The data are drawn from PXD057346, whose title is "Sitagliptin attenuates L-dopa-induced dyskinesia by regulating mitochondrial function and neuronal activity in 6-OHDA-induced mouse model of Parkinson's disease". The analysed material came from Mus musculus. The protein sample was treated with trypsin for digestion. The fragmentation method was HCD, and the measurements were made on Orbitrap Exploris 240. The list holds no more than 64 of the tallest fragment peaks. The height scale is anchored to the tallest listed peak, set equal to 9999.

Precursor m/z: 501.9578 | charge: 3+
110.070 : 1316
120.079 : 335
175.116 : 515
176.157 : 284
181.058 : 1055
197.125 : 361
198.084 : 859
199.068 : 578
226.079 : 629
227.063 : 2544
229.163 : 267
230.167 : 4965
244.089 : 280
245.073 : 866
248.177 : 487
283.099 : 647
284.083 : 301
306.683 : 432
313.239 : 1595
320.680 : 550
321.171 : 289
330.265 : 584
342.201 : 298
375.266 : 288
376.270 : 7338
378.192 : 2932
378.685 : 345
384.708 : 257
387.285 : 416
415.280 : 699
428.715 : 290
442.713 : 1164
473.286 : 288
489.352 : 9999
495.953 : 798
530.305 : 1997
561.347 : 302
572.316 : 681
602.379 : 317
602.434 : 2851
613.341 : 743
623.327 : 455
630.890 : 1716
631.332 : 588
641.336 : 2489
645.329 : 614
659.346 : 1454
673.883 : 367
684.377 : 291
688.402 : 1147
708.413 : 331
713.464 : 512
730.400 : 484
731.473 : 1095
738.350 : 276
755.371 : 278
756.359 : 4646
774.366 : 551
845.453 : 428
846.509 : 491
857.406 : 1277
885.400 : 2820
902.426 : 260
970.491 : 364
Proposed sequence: QDGK[TMT6plex]DEIIK[TMT6plex]
Conf.: confident
Modifications: a TMT 6/10/11-plex tag on K4 and a TMT 6/10/11-plex tag on K9; Elemental formula: C60[13C]8H116N14[15N]2O21; Theoretical neutral mass: 1502.8710 Da; Mass error: -12.9 ppm; Share of listed intensity explained: 77%; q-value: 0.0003; Observed mass: 1502.852 Da; Stretches of unproven order: K4-D5
Explained peaks: 489.352 is y2+; 376.270 is y1+; 230.167 is tag ion; 756.359 is b5-NH3+; 378.192 is b5-H2O++; 602.434 is y3+; 885.400 is b6-NH3+; 227.063 is b2-NH3+; 641.336 is b4-NH3+; 530.305 is int(DGK[TMT6plex]); 630.890 is y7++; 659.346 is int(GK[TMT6plex]DE); 442.713 is b6-H2O++; 688.402 is y8++; 731.473 is y4+; 245.073 is int(DE); 495.953 is precursor-H2O+++; 415.280 is int(GK[TMT6plex]); 283.099 is b3-H2O+; 226.079 is b2-H2O+; 645.329 is int(DGK[TMT6plex]D); 320.680 is b4-H2O++; 713.464 is y4-H2O+; 387.285 is int(GK[TMT6plex]-CO); 378.685 is b5-NH3++; 602.379 is y6++; 284.083 is b3-NH3+; 321.171 is b4-NH3++; 473.286 is int(K[TMT6plex]D); 244.089 is b2+; 755.371 is b5-H2O+; 902.426 is b6+